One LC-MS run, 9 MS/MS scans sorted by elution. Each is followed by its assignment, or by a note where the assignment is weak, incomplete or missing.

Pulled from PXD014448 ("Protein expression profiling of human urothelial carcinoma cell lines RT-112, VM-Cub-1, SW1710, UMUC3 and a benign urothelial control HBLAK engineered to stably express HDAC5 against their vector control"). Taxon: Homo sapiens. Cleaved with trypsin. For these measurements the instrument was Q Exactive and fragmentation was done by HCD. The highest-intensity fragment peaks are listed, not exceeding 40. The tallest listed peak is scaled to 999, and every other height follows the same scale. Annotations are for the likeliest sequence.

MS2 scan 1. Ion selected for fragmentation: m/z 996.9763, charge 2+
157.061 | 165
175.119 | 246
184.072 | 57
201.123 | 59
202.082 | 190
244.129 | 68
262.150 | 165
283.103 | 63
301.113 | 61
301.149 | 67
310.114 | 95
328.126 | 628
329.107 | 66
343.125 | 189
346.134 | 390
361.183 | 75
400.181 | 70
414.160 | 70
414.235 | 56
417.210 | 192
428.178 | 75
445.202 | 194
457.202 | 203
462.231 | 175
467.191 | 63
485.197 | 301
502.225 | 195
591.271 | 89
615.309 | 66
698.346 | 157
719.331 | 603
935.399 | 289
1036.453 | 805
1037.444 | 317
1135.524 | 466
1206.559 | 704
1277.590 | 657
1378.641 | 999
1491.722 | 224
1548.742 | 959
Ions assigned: 175.119: y1 +R, 361.183: y3 +GE, 462.231: y4 +T, 591.271: y5 +E, 719.331: y6 +Q, 935.399: y8 +TD, 1036.453: y9 +T, 1135.524: y10 +V, 1206.559: y11 +A, 1277.590: y12 +A, 1378.641: y13 +T, 1491.722: y14 +L, 1548.742: y15 +G, 202.082: b2 +[+57.0215]-GS, 346.134: b4 +SG, 445.202: b5 +V, 502.225: b6 +G, 615.309: b7 +L, 184.072: b2-H2O, 328.126: b4-H2O, 698.346: b8-H2O, 417.210: a5, 201.123: internal VT, 244.129: internal SGV, 301.149: internal SGVG
Call: [+57.0215]-GSSGVGLTAAVTTDQETGER
Certainty: tentative

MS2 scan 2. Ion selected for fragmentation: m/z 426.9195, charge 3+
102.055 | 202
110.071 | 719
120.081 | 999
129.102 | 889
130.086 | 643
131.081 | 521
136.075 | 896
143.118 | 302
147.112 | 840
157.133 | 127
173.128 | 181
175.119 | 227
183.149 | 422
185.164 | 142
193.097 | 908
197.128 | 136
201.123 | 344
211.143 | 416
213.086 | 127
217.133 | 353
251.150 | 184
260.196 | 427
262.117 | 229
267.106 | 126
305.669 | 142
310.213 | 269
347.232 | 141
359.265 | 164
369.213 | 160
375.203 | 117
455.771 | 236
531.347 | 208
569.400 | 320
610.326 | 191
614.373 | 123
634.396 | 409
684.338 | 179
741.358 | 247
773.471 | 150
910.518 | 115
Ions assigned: 147.112: y1 +K, 260.196: y2 +I, 347.232: y3 +S, 531.347: y5 +AL, 773.471: y7 +EI, 910.518: y8 +H, 455.771: y8++, 369.213: b3 +[+57.0215]-TPL, 129.102: y1-H2O, 130.086: y1-NH3, 131.081: a1, 102.055: imm E, 110.071: imm H
Call: [+57.0215]-TPLHEIALSIK
Certainty: leaning

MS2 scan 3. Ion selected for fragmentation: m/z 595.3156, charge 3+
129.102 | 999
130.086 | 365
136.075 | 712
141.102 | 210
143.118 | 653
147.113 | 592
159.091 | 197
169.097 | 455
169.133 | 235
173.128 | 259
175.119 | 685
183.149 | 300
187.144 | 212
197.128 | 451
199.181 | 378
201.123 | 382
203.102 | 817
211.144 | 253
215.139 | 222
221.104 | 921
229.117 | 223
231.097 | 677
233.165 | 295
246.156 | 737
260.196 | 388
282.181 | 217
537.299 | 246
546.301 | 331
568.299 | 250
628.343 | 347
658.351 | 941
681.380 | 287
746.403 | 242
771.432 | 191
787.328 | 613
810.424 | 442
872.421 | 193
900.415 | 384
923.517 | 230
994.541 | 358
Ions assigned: 175.119: y1 +R, 246.156: y2 +A, 658.351: y6, 771.432: y7 +L, 787.328: b7, 900.415: b8 +L, 872.421: a8
Call: [+57.0215]-RDDGTGQLLLPLSDAR
Certainty: doubtful

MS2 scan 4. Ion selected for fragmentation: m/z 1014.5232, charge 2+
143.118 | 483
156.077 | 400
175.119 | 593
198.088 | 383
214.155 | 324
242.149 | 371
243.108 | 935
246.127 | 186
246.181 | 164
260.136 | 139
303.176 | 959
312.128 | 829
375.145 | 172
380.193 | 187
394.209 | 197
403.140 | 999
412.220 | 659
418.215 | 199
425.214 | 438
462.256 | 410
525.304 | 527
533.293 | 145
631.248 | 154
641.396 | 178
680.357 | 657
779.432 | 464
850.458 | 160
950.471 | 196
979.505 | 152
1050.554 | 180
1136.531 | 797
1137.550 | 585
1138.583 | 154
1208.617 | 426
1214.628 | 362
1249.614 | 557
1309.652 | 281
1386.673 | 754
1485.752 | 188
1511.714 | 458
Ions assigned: 175.119: y1 +R, 303.176: y3 +GA, 950.471: y9, 1136.531: y11 +GE, 1249.614: y12 +L, 1386.673: y13 +H, 1485.752: y14 +V, 242.149: b2 +[+57.0215]-LA, 779.432: b7, 412.220: b4-H2O, 525.304: b5-H2O, 143.118: a1, 214.155: a2
Call: [+57.0215]-LASTLVHLGEYQAAVDGAR
Certainty: tentative

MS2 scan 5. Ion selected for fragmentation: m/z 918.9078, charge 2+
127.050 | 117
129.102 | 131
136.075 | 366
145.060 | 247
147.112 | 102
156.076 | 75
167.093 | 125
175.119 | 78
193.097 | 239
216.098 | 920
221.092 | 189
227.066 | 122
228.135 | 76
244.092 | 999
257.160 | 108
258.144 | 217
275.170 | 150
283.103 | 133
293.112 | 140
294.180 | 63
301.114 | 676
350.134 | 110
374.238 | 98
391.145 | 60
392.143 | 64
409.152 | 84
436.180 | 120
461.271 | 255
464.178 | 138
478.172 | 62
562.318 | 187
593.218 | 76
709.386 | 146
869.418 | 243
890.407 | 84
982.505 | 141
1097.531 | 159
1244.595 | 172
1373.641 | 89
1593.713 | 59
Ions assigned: 147.112: y1 +K, 275.170: y2 +Q, 374.238: y3 +V, 461.271: y4 +S, 562.318: y5 +T, 709.386: y6 +F, 869.418: y7 +C[+57.0215], 982.505: y8 +I, 1097.531: y9 +D, 1244.595: y10 +F, 1373.641: y11 +E, 1593.713: y13 +GY, 244.092: b2 +[+57.0215]-DA, 301.114: b3 +G, 464.178: b4 +Y, 593.218: b5 +E, 129.102: y1-H2O, 257.160: y2-H2O, 258.144: y2-NH3, 283.103: b3-H2O, 145.060: a1, 216.098: a2, 436.180: a4, 193.097: internal GY-CO, 221.092: internal GY, 228.135: internal VQ, 293.112: internal YE, 350.134: internal GYE, 391.145: internal C[+57.0215]FT-H2O, 392.143: internal EFD, 409.152: internal C[+57.0215]FT, 136.075: imm Y
Call: [+57.0215]-DAGYEFDIC[+57.0215]FTSVQK
Certainty: leaning

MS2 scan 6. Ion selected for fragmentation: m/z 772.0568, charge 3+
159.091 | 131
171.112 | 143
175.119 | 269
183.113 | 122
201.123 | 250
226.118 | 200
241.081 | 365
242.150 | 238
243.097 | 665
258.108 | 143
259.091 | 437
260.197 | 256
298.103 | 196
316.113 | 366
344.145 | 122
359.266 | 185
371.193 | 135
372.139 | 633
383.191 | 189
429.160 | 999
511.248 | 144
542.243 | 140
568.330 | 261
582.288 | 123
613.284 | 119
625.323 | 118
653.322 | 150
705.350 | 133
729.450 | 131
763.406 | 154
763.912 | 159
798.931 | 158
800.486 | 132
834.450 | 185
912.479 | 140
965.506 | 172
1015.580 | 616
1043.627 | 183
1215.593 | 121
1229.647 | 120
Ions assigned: -
Call: unidentified

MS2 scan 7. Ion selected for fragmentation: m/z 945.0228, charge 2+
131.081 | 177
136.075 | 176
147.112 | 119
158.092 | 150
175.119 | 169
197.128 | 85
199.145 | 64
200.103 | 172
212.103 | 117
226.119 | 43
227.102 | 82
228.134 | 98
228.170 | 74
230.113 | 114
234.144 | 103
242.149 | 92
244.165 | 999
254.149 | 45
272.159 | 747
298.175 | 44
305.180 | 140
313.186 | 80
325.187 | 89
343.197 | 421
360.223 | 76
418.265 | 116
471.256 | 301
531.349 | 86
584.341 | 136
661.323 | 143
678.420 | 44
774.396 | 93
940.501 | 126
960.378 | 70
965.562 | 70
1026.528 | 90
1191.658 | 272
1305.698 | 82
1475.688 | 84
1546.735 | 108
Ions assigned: 147.112: y1 +K, 234.144: y2 +S, 305.180: y3 +A, 418.265: y4 +I, 531.349: y5 +I, 678.420: y6 +F, 965.562: y9 +SSL, 1191.658: y11 +PE, 1305.698: y12 +N, 272.159: b2 +[+57.0215]-TL, 343.197: b3 +A, 471.256: b4 +Q, 584.341: b5 +L, 254.149: b2-H2O, 325.187: b3-H2O, 131.081: a1, 244.165: a2, 200.103: internal AQ, 212.103: internal NP, 227.102: internal PE, 228.134: internal LN, 242.149: internal QL, 313.186: internal LAQ
Call: [+57.0215]-TLAQLNPESSLFIIASK
Certainty: leaning

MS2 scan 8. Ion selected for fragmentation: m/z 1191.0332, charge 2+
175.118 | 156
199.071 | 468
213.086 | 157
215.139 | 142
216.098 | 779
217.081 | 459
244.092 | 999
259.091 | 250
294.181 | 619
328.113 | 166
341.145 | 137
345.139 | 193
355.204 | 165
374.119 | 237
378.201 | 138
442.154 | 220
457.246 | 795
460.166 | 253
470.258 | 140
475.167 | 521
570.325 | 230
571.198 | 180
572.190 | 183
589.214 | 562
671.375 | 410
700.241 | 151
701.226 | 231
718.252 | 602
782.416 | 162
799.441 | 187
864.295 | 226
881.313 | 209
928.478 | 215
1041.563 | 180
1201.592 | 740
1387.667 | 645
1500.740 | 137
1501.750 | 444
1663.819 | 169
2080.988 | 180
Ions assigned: 294.181: y2 +FK, 457.246: y3 +Y, 570.325: y4 +L, 671.375: y5 +T, 799.441: y6 +Q, 928.478: y7 +E, 1041.563: y8 +I, 1201.592: y9 +C[+57.0215], 1387.667: y10 +W, 1500.740: y11 +L, 1663.819: y12 +Y, 244.092: b2 +[+57.0215]-GE, 345.139: b3 +T, 460.166: b4 +D, 589.214: b5 +E, 718.252: b6 +E, 881.313: b7 +Y, 782.416: y6-NH3, 442.154: b4-H2O, 571.198: b5-H2O, 700.241: b6-H2O, 216.098: a2, 199.071: internal TD-H2O, 215.139: internal TL, 217.081: internal TD, 259.091: internal EE, 374.119: internal DEE, 378.201: internal TLY, 475.167: internal ETDE
Call: [+57.0215]-GETDEEYLWC[+57.0215]IEQTLYFK
Certainty: tentative
Lower-ranked matches: GE[+57.0215]TDEEYLWC[+57.0215]IEQTLYFK (doubtful)
Same sequence; the site is what is uncertain.

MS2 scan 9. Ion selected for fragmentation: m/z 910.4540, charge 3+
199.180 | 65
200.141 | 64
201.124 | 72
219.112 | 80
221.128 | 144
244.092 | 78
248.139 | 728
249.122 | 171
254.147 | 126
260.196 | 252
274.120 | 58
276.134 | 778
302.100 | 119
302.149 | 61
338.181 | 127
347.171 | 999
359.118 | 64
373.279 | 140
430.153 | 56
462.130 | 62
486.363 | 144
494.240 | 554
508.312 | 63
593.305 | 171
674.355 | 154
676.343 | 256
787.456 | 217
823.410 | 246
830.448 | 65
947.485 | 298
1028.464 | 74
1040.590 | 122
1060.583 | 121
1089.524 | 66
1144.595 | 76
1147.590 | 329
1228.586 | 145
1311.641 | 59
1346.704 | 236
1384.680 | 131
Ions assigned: 260.196: y2 +IK, 373.279: y3 +I, 486.363: y4 +L, 787.456: y7 +GED, 947.485: y8 +C[+57.0215], 1060.583: y9 +L, 1147.590: y10 +S, 1346.704: y12 +AQ, 276.134: b2 +[+57.0215]-AF, 347.171: b3 +A, 494.240: b4 +F, 593.305: b5 +V, 676.343: b6-H2O, 823.410: b7-H2O, 248.139: a2, 201.124: internal VT, 219.112: internal FA, 221.128: internal TF-CO, 244.092: internal DQ, 249.122: internal TF, 274.120: internal LC[+57.0215], 302.100: internal ADD, 359.118: internal DDQ, 430.153: internal ADDQ, 462.130: internal C[+57.0215]GED
Call: [+57.0215]-AFAFVTFADDQIAQSLC[+57.0215]GEDLIIK
Certainty: leaning